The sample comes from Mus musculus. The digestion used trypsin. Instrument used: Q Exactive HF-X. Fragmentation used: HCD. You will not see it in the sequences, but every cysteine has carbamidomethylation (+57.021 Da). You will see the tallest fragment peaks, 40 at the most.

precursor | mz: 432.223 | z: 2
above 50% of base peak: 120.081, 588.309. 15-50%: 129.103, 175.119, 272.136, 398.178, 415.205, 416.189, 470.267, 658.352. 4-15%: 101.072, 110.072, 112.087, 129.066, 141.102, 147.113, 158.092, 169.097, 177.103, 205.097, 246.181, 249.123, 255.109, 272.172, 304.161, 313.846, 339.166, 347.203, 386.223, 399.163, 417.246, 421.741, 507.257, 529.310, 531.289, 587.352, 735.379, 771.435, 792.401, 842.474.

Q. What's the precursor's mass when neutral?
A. 862.431 Da, found by subtracting 1.00728 from the m/z and multiplying the difference by 2.

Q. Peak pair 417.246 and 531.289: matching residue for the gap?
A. The gap equals 114.043 and corresponds to asparagine (N), which has a residue mass of 114.043.

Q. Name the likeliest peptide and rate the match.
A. AGFGNLER (99%)

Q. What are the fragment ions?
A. {"y1": 175.119, "y2": 304.161, "y3": 417.246, "y4": 531.289, "y5": 588.309, "y6": 735.379, "y7": 792.401, "b2": 129.066, "y1-NH3": 158.092, "a2": 101.072, "int(GF-CO)": 177.103, "int(GF)": 205.097, "imm. R-NH3": 112.087, "imm. F": 120.081}

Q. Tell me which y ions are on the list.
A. y1, y2, y3, y4, y5, y6 and y7.